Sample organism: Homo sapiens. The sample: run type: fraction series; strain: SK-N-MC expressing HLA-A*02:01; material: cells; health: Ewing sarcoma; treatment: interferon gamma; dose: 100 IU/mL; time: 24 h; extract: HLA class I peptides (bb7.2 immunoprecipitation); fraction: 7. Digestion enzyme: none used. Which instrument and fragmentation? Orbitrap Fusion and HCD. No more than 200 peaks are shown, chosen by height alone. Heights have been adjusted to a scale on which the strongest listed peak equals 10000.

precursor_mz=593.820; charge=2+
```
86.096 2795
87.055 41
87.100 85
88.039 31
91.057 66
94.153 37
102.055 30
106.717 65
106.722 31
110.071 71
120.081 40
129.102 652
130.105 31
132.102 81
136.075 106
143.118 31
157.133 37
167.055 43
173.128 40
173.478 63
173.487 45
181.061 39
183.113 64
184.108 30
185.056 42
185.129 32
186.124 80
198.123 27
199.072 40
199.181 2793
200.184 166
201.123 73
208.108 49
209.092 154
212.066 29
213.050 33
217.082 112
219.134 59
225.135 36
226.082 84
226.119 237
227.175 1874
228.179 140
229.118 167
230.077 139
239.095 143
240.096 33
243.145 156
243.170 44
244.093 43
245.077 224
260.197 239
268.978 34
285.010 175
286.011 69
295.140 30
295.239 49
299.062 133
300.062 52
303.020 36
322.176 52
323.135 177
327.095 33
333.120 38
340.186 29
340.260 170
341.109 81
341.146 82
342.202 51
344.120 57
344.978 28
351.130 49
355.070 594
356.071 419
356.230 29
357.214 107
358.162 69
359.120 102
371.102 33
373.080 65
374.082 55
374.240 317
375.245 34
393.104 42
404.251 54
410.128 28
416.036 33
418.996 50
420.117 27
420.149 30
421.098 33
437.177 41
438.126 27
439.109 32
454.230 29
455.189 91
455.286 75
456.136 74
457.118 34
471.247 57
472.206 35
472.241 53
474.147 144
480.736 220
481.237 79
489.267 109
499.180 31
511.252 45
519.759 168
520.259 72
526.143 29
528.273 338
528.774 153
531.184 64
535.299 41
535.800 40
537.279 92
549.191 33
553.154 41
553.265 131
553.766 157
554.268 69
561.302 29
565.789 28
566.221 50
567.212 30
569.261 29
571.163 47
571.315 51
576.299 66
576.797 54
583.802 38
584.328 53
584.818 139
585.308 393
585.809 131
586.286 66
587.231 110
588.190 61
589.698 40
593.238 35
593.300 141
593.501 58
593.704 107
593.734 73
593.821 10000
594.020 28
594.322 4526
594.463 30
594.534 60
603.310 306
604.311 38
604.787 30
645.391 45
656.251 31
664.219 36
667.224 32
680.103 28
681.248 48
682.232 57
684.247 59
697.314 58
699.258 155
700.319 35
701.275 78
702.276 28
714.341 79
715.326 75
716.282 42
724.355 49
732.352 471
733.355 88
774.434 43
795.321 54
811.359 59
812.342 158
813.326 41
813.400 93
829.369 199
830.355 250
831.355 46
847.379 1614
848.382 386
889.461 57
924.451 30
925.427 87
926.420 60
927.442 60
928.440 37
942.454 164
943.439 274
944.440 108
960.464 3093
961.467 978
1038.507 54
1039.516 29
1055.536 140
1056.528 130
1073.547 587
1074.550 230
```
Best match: ILIDENDNKI
Certainty: secure, 99%
PTMs: none
Explained intensity: 81%
Bonds covered: 9 of 9
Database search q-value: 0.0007
Source protein: Isopentenyl-diphosphate Delta-isomerase 1 (IDI1, Q13907)
Location: 22-31
Organism: Homo sapiens
Explained peaks: precursor 2+ = 593.82, precursor 2+ isotope = 594.32, y8 = 960.46, Imm-L/I = 86.10, a2 = 199.18, b2 = 227.18, y7 = 847.38, y8 isotope = 961.47, y9 = 1073.55, y6 = 732.35, precursor-NH3 2+ = 585.31, y7 isotope = 848.38, b9 2+ = 528.27, y3 = 374.24, y5 = 603.31, y8-NH3 = 943.44, y7-NH3 = 830.36, y2 = 260.20, y9 isotope = 1074.55, DE internal = 245.08, y8 2+ = 480.74, y7-H2O = 829.37, b3 = 340.26, b9-NH3 2+ = 519.76, ID internal = 229.12, a2 isotope = 200.18, y8-H2O = 942.45, NK internal = 243.15, b9 2+ isotope = 528.77, DEND internal = 474.15, b2 isotope = 228.18, b9 = 1055.54, ND internal = 230.08, precursor-H2O 2+ = 584.82, precursor-NH3 2+ isotope = 585.81, DE-CO internal = 217.08, y4 = 489.27, y8-NH3 isotope = 944.44, y3-NH3 = 357.21, DEN internal = 359.12, b7 = 813.40, y9 2+ = 537.28, y6 isotope = 733.36, Imm-L/I isotope = 87.10, EN-H2O internal = 226.08, DEN-H2O internal = 341.11, y1 = 132.10, y8 2+ isotope = 481.24, y6-H2O = 714.34, y6-NH3 = 715.33, b4 = 455.29, ID-CO internal = 201.12, b9-NH3 2+ isotope = 520.26, IDE internal = 358.16, y5-NH3 = 586.29, b8 = 927.44, NDN internal = 344.12, LIDE internal = 471.25, b9-NH3 = 1038.51, y4-NH3 = 472.24, b5 = 584.33, LID internal = 342.20, y7-NH3 isotope = 831.36, y2-NH3 = 243.17, EN internal = 244.09, Imm-N = 87.06, y5 isotope = 604.31, b8 isotope = 928.44, IDEN internal = 472.21, y3 isotope = 375.25, Imm-D = 88.04, Imm-E = 102.06, y3-H2O = 356.23, b9-NH3 isotope = 1039.52